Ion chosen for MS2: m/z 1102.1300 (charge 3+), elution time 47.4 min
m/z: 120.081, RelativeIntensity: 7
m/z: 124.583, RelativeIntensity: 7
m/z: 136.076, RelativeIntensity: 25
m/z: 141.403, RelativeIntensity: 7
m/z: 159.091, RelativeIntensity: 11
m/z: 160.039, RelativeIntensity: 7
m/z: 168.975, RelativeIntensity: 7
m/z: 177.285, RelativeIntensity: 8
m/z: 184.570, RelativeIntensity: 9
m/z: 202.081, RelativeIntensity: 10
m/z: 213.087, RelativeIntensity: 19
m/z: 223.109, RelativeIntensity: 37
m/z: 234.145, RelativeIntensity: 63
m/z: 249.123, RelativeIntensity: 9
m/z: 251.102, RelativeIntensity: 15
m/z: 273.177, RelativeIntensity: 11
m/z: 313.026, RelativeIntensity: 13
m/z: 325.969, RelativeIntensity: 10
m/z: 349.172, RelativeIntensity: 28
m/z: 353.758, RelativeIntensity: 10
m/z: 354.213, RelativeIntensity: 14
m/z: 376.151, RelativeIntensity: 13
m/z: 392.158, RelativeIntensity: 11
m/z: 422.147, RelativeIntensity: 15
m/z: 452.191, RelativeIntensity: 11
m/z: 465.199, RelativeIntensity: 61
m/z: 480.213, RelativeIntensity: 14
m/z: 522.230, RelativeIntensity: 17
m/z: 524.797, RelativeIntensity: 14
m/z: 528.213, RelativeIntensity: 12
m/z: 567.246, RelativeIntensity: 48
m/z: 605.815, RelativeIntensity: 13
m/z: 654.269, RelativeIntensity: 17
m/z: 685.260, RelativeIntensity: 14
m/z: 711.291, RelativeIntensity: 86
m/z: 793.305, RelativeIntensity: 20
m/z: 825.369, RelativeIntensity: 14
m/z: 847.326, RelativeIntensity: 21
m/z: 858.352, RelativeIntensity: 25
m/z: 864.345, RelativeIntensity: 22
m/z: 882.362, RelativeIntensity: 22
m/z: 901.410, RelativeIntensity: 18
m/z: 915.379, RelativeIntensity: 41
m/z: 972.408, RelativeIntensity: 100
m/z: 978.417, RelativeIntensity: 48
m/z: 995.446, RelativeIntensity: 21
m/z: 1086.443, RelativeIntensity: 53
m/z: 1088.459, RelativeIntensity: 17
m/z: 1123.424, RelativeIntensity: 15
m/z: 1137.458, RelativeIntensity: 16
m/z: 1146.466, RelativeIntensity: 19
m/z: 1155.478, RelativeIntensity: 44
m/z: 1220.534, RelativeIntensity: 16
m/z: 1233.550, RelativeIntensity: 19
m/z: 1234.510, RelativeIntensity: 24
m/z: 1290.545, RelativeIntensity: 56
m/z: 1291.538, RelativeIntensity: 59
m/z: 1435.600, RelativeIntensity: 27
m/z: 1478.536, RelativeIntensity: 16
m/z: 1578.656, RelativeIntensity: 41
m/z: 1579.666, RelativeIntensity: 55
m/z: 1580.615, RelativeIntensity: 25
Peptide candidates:
1. SYSGSNSGAAIGWGSASN(deam)AGSGSGFNGGFGSSMDSK 0.70
2. SYSGSNSGAAIGWGSASNAGSGSGFN(deam)GGFGSSMDSK 0.15
From protein: TAR DNA-binding protein 43 (TARDBP, Q13148)
Position in protein: 373-408
Measured neutral mass: 3303.368 Da
Assigned peaks for the leading candidate: 234.145 = y2, 349.172 = y3, 480.213 = y4, 567.246 = y5, 654.269 = y6, 711.291 = y7, 858.352 = y8, 915.379 = y9, 972.408 = y10, 1086.443 = y11, 1290.545 = y13, 1578.656 = y17, 1155.478 = y25(2+), 251.102 = b2, 882.362 = b10, 995.446 = b11, 1146.466 = y25-H2O(2+), 793.305 = b9-H2O, 864.345 = b10-H2O, 978.417 = b11-NH3, 1220.534 = b13-H2O, 1435.600 = b16-H2O, 223.109 = a2, 202.081 = SN internal, 120.081 = imm. F, 136.076 = imm. Y, 159.091 = imm. W, 1291.538 = y13 13C, 1579.666 = y17 13C

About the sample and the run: Organism of origin: Homo sapiens. Frag. method: HCD.